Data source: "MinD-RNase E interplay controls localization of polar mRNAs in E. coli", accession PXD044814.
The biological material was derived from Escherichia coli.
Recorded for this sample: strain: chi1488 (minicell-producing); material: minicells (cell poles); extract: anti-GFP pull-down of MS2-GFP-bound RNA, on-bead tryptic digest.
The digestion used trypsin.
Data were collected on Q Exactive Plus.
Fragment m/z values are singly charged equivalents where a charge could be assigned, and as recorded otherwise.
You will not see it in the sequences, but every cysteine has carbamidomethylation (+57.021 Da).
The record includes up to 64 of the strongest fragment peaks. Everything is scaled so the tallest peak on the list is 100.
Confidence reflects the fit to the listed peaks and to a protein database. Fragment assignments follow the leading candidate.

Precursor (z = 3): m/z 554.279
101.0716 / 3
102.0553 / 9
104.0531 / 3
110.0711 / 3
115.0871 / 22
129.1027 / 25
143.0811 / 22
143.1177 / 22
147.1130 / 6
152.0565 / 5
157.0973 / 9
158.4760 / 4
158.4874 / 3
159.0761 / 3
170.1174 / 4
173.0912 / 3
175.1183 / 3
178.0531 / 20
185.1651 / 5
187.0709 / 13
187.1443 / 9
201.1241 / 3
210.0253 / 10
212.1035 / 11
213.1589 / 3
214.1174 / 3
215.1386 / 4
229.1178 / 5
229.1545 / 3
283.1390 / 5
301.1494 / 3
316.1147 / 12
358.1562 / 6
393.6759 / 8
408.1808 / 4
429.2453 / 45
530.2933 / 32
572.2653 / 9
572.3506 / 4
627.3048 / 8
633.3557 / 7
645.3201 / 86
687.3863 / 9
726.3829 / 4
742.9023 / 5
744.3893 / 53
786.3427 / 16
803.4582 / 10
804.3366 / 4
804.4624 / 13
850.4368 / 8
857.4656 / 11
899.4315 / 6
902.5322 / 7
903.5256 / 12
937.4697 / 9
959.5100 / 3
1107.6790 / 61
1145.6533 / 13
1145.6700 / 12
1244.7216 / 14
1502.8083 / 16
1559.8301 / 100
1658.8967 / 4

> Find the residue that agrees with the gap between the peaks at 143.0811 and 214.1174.
Delta = 71.0363; match: alanine (A) (residue mass 71.0371).

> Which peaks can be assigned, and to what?
147.1130: y1 +K; 429.2453: y4 +PNA; 530.2933: y5 +T; 645.3201: y6 +D; 744.3893: y7 +V; 857.4656: y8 +L; 143.0811: b2 +AA; 214.1174: b3 +A; 572.2653: b6 +TQE; 129.1027: y1-H2O; 201.1241: y2-NH3; 627.3048: y6-H2O; 726.3829: y7-H2O; 786.3427: b8-H2O; 899.4315: b9-H2O; 115.0871: a2; 283.1390: int. PNA; 301.1494: int. ATQ; 101.0716: imm. Q; 102.0553: imm. E; 104.0531: imm. M

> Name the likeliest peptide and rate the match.
AAATQEMTLVDTPNAK (very strong)

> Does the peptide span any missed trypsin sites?
It has none.

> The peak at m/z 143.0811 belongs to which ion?
m/z 143.0811 is due to b2, that is, the first 2 residues (AA), charge 1+.

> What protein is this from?
Proline--tRNA ligase (proS, Q8X8W2), residues 246 to 261.

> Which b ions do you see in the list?
b2, b3 and b6.